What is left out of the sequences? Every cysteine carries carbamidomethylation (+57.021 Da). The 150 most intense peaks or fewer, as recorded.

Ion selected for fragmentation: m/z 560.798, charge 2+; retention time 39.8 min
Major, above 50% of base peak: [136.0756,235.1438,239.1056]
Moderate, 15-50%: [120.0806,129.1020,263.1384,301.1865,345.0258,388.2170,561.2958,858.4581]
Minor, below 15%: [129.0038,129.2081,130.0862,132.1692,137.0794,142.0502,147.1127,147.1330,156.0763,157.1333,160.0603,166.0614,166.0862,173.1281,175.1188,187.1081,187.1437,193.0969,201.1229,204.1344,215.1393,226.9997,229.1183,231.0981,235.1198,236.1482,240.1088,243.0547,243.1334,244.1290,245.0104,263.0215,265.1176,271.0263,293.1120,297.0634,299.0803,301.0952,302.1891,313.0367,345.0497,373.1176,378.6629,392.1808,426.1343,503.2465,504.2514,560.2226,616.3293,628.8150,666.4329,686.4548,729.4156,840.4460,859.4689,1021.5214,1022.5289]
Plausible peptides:
* VYELLDSPGK [99%]
Elemental formula: C51H81N11O17; Calculated mass: 1119.5812 Da; Intensity explained: 56%; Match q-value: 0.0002; Source protein: Bifunctional phosphoribosylaminoimidazole carboxylase/phosphoribosylaminoimidazole succinocarboxamide synthetase (PAICS, P22234); Residues: 21-30; Measured neutral mass: 1119.581 Da; Cleavage: one end was not made by the enzyme
Peak assignments: y1-H2O 129.1020, y1-NH3 130.0862, immonium Y 136.0756, immonium Y 13C 137.0794, y1 147.1127, y2-NH3 187.1081, int LD-CO 201.1229, y2 204.1344, int EL-CO 215.1393, int LD 229.1183, a2 235.1438, a2 13C 236.1482, int EL 243.1334, b2 263.1384, int YE-CO 265.1176, int YE 293.1120, y3 301.1865, y3 13C 302.1891, y4 388.2170, b3 392.1808, y5 503.2465, y5 13C 504.2514, y6 616.3293, y7 729.4156, y8-H2O 840.4460, y8 858.4581, y8 13C 859.4689, y9 1021.5214

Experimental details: Organism of origin: Homo sapiens. Sample details: strain: SMS-CTR; material: rhabdomyosarcoma cell line; genotype: HRAS Q61K mutant; extract: multiplexed kinase inhibitor bead enrichment. The digestion used trypsin. Spectra were recorded on Q Exactive HF using HCD fragmentation.